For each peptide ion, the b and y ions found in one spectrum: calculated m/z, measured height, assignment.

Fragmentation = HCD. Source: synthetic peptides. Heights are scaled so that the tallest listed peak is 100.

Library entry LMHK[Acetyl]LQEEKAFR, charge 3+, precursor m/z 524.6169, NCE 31
BEGIN PEAKS
175.1190  7 y1
245.1318  3 b2
261.1634  3 y4^2
322.1874  8 y2
325.6847  7 y5^2
382.1907  11 b3
393.2245  29 y3
454.2352  3 y7^2
510.7773  14 y8^2
521.3195  18 y4
552.2963  15 b4
595.8300  51 y9^2
650.3621  17 y5
664.3595  100 y10^2
665.3803  12 b5
729.8798  21 y11^2
779.4046  21 y6
907.4632  12 y7
922.4815  3 b7
1020.5472  19 y8
1051.5240  3 b8
1190.6528  10 y9
END PEAKS

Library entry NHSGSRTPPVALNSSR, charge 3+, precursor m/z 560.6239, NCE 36
BEGIN PEAKS
175.1190  7 y1
252.1091  31 b2
320.1515  2 b6^2
339.1411  2 b3
349.1830  3 y3
370.6754  2 b7^2
419.2017  2 b8^2
422.2378  1 y8^2
463.2259  14 y4
467.7281  3 b9^2
470.7642  11 y9^2
517.2623  4 b10^2
552.7809  3 b11^2
576.3100  13 y5
642.8546  2 y12^2
647.3471  24 y6
671.3653  30 y13^2
714.8813  100 y14^2
746.4155  10 y7
783.4108  3 y15^2
843.4683  18 y8
940.5211  19 y9
1041.5687  4 y10
END PEAKS

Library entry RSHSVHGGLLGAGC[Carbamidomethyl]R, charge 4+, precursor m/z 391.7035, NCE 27
BEGIN PEAKS
175.1190  7 y1
196.5892  2 y3^2
232.1077  5 y4^2
254.4649  2 b7^3
273.4720  4 b8^3
335.1496  5 y2
352.6830  12 b6^2
381.1993  11 b3
391.5476  2 b12^3
392.1711  91 y3
409.7044  100 b8^2
463.2082  15 y4
466.2465  57 b9^2
520.2296  62 y5
522.7885  5 b10^2
551.2993  12 b11^2
567.2997  9 b5
633.3137  3 y6
704.3587  2 b6
818.4016  3 b8
END PEAKS

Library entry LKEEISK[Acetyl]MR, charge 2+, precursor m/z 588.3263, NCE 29
BEGIN PEAKS
175.1190  3 y1
242.1863  16 b2
306.1594  2 y2
371.2289  9 b3
476.2650  2 y3
500.2715  2 b4
531.7842  44 y8^2
563.2970  26 y4
613.3555  2 b5
676.3810  21 y5
805.4236  30 y6
934.4662  100 y7
1062.5612  1 y8
END PEAKS

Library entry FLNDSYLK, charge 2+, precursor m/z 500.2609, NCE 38
BEGIN PEAKS
147.1128  59 y1
260.1969  83 y2
261.1598  23 b2
375.2027  2 b3
423.2602  41 y3
510.2922  65 y4
625.3192  31 y5
739.3621  100 y6
852.4462  36 y7
END PEAKS

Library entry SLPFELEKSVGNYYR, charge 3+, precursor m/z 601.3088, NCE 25
BEGIN PEAKS
201.1234  16 b2
558.2776  2 y9^2
614.8196  5 y10^2
672.3100  11 y5
679.3409  20 y11^2
752.8752  20 y12^2
771.3784  2 y6
801.4016  100 y13^2
858.4105  5 y7
END PEAKS

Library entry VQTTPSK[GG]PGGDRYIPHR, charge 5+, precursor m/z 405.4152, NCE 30
BEGIN PEAKS
175.1190  12 y1
205.1190  3 y3^2
228.1343  9 b2
312.1779  3 y2
329.1819  2 b3
389.8721  28 y10^3
409.2306  18 y3
421.2432  6 y6^2
430.2296  2 b4
470.5847  2 y11^3
505.7669  1 b9^2
507.2674  6 y8^2
522.3147  1 y4
531.9464  16 y13^3
535.7781  37 y9^2
584.3045  100 y10^2
685.3780  2 y5
705.3735  5 y11^2
748.8895  12 y12^2
797.4158  1 y13^2
END PEAKS

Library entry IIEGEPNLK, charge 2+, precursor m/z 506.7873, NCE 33
BEGIN PEAKS
147.1128  2 y1
227.1754  30 b2
260.1969  4 y2
356.2180  2 b3
374.2398  3 y3
450.2453  2 y8^2
471.2926  59 y4
600.3351  3 y5
657.3566  35 y6
786.3992  100 y7
899.4833  18 y8
END PEAKS

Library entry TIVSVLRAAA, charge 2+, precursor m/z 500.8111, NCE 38
BEGIN PEAKS
161.0921  1 y2
215.1390  55 b2
314.2074  3 b3
388.2303  6 y4
456.2873  3 b9^2
501.3144  20 y5
600.3828  15 y6
687.4148  72 y7
769.4930  3 b7
786.4832  100 y8
END PEAKS

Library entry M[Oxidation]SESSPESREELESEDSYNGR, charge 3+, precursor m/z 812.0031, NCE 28
BEGIN PEAKS
235.0747  31 b2
364.1173  26 b3
509.2467  5 y4
596.2787  27 y5
633.2512  7 b11^2
711.3057  16 y6
754.3145  8 b13^2
835.8663  24 y14^2
840.3483  7 y7
900.3876  4 y15^2
927.3802  22 y8
948.9139  100 y16^2
992.4299  57 y17^2
1035.9459  97 y18^2
1056.4229  11 y9
1100.4673  54 y19^2
1143.9833  27 y20^2
1169.5070  6 y10
END PEAKS

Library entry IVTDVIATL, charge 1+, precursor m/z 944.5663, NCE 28
BEGIN PEAKS
213.1598  16 b2
233.1496  5 y2
304.1867  2 y3
314.2074  6 b3
417.2708  2 y4
429.2344  91 b4
528.3028  100 b5
641.3868  28 b6
712.4240  16 b7
813.4716  5 b8
END PEAKS

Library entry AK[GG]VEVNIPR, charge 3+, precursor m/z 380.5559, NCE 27
BEGIN PEAKS
136.5895  5 y2^2
175.1190  19 y1
193.1315  1 y3^2
271.6503  2 b4^2
272.1717  100 y2
299.6872  1 y5^2
314.1823  15 b2
378.2060  1 b6^2
385.2558  29 y3
413.2507  13 b3
483.2744  2 b8^2
499.2987  62 y4
542.2933  29 b4
598.3671  20 y5
641.3617  13 b5
727.4097  7 y6
755.4046  13 b6
826.4781  3 y7
END PEAKS

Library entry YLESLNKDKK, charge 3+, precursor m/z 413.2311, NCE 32
BEGIN PEAKS
147.1128  60 y1
275.2078  100 y2
277.1547  20 b2
373.2320  13 y6^2
390.2347  33 y3
416.7480  33 y7^2
481.2693  27 y8^2
518.3297  27 y4
537.8113  27 y9^2
632.3726  67 y5
745.4567  27 y6
832.4887  67 y7
961.5313  27 y8
END PEAKS

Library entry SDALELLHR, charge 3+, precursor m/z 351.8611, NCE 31
BEGIN PEAKS
156.5926  3 y2^2
175.1190  47 y1
203.0663  36 b2
213.1346  4 y3^2
269.6766  4 y4^2
274.1034  9 b3
312.1779  50 y2
334.1979  6 y5^2
390.7400  13 y6^2
425.2619  58 y3
426.2585  14 y7^2
538.3460  72 y4
667.3886  100 y5
780.4727  21 y6
END PEAKS